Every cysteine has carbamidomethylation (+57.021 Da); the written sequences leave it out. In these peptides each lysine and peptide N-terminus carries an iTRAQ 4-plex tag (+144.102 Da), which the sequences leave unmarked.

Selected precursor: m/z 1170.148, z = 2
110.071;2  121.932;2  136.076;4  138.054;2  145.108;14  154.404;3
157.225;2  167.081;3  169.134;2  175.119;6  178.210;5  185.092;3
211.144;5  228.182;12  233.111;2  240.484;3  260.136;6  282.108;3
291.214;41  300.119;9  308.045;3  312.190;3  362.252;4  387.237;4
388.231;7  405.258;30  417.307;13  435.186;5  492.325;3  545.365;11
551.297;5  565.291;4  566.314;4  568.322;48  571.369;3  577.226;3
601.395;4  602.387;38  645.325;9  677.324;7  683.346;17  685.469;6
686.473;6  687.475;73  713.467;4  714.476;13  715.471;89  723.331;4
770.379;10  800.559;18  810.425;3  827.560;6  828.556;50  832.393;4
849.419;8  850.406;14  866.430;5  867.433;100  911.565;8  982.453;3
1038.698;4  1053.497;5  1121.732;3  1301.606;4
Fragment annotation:
y6: 867.433
b4: 715.471
a4: 687.475
b5: 828.556
y3: 568.322
y1: 291.214
b3: 602.387
y2: 405.258
a5: 800.559
y4: 683.346
y6-NH3: 850.406
tag ion: 145.108
b1: 417.307
b2: 545.365
y5: 770.379
int. DPS: 300.119
int. PLTFAD: 645.325
y6-H2O: 849.419
y2-NH3: 388.231
int. TFAD: 435.186
y8: 1053.497
y3-NH3: 551.297
int. LP: 211.144
b7: 1038.698
y10: 1301.606
imm(Y): 136.076
y7: 982.453
int. PS: 185.092
int. PLT: 312.190
int. PSDYN: 577.226
int. PS-H2O: 167.081
b8-H2O: 1121.732
int. DPS-H2O: 282.108
Possible sequences:
#1 KQGLLPLTFADPSDYNK | 99%
Mods: only the fixed ones | Molecular formula: C99[13C]9H171N24[15N]3O30 | Theoretical neutral mass: 2338.2898 Da | Matched intensity: 82% | Cleavages seen: 14 of 16 | From protein: Aconitate hydratase, mitochondrial (Aco2, Q99KI0) | Observed mass: 2338.281 Da | Residues whose order the peaks leave open: P6-L7, T8-F9

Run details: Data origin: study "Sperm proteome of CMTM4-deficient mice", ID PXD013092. The specimen is from Mus musculus. Conditions of this sample: material: sperm; itraq mix: Cmtm4 knockout and wild type. The sample was digested using trypsin. MS/MS acquired on Q Exactive.